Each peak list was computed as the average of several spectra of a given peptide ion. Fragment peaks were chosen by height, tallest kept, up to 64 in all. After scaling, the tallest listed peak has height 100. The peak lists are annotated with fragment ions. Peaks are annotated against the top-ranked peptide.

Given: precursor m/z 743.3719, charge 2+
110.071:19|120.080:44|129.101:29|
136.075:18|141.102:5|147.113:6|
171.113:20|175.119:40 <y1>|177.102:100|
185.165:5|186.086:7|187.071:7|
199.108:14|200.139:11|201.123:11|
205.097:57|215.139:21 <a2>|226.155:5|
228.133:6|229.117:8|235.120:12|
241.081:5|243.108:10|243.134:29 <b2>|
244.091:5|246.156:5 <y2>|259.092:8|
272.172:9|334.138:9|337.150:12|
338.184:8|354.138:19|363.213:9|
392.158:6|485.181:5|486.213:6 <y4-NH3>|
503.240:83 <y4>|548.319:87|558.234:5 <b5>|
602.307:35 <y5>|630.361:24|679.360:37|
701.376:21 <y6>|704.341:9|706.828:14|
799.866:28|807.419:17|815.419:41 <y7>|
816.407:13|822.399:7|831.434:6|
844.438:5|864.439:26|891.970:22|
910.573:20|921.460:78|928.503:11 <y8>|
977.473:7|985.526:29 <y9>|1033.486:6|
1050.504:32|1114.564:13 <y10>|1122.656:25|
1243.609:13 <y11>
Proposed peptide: LEEEGLNVVPC[+57.0215]AR
Reliability: 0.99
Modified residues: carbamidomethylation on C11
Molecular formula: C62H104N18O22S
Intensity explained: 27%
Bonds covered: 10 of 12
Protein: Formate-dependent phosphoribosylglycinamide formyltransferase (purT, P33221)
Protein positions: 94-106
Stretches of unproven order: L1-E2, P10-C11

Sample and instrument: This sample is of Escherichia coli origin. The technique used to fragment the peptides was HCD.